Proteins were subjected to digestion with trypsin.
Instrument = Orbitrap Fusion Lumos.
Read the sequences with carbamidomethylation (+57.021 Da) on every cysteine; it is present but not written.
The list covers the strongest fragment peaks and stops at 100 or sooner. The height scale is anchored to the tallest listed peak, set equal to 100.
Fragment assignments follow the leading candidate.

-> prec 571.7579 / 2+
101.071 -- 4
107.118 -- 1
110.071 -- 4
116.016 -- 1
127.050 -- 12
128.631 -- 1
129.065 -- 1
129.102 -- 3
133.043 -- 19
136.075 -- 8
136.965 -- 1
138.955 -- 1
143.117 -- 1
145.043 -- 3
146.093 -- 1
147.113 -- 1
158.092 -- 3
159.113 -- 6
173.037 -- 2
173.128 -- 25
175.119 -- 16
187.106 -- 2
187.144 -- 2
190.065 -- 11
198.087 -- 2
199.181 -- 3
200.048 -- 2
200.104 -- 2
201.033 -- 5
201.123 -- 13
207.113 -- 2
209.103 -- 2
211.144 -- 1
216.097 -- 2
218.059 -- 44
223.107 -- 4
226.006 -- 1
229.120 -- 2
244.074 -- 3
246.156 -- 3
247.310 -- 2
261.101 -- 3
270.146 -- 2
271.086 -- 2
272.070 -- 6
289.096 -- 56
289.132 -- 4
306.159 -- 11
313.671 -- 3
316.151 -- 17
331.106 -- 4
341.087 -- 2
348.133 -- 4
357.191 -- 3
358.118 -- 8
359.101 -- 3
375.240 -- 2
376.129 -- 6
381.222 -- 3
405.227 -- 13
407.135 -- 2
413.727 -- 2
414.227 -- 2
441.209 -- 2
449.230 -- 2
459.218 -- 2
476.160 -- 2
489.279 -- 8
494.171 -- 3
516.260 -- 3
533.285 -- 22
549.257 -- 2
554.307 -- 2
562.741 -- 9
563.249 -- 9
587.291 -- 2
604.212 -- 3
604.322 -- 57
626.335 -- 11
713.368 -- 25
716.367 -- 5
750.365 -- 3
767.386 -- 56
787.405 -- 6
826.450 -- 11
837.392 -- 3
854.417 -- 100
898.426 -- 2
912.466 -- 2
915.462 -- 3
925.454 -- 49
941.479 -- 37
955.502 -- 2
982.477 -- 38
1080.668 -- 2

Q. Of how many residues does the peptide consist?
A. Its length is 10 residues.

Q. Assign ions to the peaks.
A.
y1+	175.119
y2+	306.159
y3+	405.227
y4+	533.285
y5+	604.322
y6+	767.386
y7+	854.417
y8+	925.454
y9+	982.477
b2+	218.059
b3+	289.096
b4+	376.129
y1-NH3+	158.092
y2-NH3+	289.132
y4-NH3+	516.260
y5-NH3+	587.291
y6-NH3+	750.365
y7-NH3+	837.392
b2-H2O+	200.048
b3-H2O+	271.086
b4-H2O+	358.118
a1+	133.043
a2+	190.065
a3+	261.101
a4+	348.133
precursor-NH3++	563.249
internal GA	129.065
internal GAS-H2O	198.087
internal AQ	200.104
internal GAS	216.097
immonium Q	101.071
immonium Y	136.075

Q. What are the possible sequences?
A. CGASYAQVMR (prob. 99%)

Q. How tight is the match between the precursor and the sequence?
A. Against the calculated m/z of 571.7577, the error is +0.3 ppm.

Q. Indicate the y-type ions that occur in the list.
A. y1, y2, y3, y4, y5, y6, y7, y8 and y9.

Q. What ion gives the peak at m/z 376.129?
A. The ion b4+ gives the peak at m/z 376.129; it corresponds to the first 4 residues (CGAS), charge 1+.

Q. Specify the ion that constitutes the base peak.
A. The peak at m/z 854.417 is y7+: the last 7 residues (SYAQVMR), charge 1+.